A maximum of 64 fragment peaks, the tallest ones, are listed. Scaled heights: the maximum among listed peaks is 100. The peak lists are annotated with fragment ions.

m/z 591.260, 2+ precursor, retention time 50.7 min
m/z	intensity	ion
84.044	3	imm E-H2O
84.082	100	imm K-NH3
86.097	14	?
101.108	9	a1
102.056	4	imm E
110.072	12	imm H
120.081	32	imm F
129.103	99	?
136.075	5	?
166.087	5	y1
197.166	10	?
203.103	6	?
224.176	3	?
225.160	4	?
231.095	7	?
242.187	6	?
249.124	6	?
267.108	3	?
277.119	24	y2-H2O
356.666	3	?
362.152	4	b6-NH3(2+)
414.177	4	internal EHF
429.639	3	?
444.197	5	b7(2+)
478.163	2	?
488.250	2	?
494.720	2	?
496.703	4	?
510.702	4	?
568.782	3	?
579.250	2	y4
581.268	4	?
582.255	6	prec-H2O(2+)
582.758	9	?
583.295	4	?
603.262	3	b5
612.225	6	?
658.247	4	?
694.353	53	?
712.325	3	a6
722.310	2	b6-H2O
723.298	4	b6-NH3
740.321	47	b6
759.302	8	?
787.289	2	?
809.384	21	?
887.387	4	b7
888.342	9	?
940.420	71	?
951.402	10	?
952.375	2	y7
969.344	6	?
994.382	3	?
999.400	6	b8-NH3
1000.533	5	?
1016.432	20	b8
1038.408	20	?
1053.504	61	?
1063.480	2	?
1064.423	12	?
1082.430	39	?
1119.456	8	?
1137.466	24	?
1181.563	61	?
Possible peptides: {"KTEDEHFEF": 0.99}
Modified residues: none; Calculated monoisotopic mass: 1180.5037 Da; Cleavages seen: 5 of 8; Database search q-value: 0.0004; Protein match: Targeting protein for Xklp2 (TPX2, Q9ULW0); Location: 449-457; Observed mass: 1180.505 Da; Residues the ladder does not order: K1-T2, E3-E5
Likely interfering peptide: KLMDLRNEY (2+, m/z 591.30): 242.19 is b2, 488.25 is b4, 581.27 is y4, 694.35 is y5, 809.38 is y6, 940.42 is y7, 1053.50 is y8

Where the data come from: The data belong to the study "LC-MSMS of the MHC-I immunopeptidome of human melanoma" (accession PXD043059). The sample derives from Homo sapiens. There was no protease digestion in this experiment. Recorded on orbitrap.